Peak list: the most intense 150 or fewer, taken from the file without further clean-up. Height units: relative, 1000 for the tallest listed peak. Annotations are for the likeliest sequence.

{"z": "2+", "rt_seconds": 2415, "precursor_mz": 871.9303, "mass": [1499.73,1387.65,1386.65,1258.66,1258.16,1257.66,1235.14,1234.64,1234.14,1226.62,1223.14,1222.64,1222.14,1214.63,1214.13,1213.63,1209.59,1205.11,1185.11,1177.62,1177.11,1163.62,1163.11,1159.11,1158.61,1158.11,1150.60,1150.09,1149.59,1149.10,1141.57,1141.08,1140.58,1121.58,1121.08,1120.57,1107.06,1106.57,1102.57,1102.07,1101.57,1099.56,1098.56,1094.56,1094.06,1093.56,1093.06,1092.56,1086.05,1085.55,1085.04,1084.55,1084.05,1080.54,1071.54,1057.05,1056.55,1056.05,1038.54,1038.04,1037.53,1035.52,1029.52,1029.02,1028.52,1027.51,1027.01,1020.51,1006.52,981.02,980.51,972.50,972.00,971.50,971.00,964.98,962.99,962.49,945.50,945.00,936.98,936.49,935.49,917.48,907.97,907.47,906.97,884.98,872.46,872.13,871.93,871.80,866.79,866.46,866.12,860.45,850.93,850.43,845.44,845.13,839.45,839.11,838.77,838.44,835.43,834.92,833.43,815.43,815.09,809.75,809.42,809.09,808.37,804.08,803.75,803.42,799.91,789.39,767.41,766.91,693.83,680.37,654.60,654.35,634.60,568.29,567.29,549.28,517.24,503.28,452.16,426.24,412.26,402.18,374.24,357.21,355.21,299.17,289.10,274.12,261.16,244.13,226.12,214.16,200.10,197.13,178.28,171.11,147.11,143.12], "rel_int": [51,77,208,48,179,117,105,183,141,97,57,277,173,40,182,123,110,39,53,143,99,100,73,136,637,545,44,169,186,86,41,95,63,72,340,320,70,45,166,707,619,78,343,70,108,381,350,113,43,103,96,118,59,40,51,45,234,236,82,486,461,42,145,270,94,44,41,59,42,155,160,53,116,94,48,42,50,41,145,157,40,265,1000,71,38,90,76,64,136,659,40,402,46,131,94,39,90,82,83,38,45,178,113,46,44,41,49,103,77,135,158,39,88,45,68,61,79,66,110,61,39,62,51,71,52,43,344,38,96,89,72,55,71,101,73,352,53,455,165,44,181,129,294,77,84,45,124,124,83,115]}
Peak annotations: 147.11 y1, 226.12 b2-18, 244.13 b2, 355.21 y3, 357.21 b3, 402.18 internal LC(cam)Q, 452.16 internal C(cam)QY, 517.24 b4, 549.28 y5-18, 567.29 y5, 568.29 y5 13C, 680.37 y6, 693.83 y12^2, 767.41 y7, 808.37 b6, 838.44 y8, 839.45 y8 13C, 871.93 parent^2, 917.48 y9-18, 935.49 y9, 936.49 y9 13C, 1080.54 y10-18, 1098.56 y10, 1099.56 y10 13C, 1209.59 y11-17, 1226.62 y11, 1386.65 y12, 1387.65 y12 13C, 1499.73 y13
Best candidate: (carb)-SILC(cam)QYPASLPDAHK
Certainty: very likely
Chemical formula: C76H119N21O24S | Calculated mass: 1741.8458 Da | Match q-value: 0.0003 | Protein: HAUS augmin-like complex subunit 6 (HAUS6, Q7Z4H7) | Position in protein: 421-435

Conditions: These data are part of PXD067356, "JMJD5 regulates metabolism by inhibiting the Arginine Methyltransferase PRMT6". Species listed for the study: Homo sapiens and Mus musculus. The study asks how the dioxygenase JMJD5 acts on its targets and identifies arginine hydroxylation of ISY1, which then inhibits PRMT6. These runs analyse ISY1 in the presence of wild-type or catalytically dead JMJD5, in triplicate, presumably to detect the JMJD5-dependent hydroxylation. Recorded for this sample: genotype: JMJD5 wild type. Peptides were generated by digestion with trypsin. Measured on Orbitrap Fusion Lumos (HCD).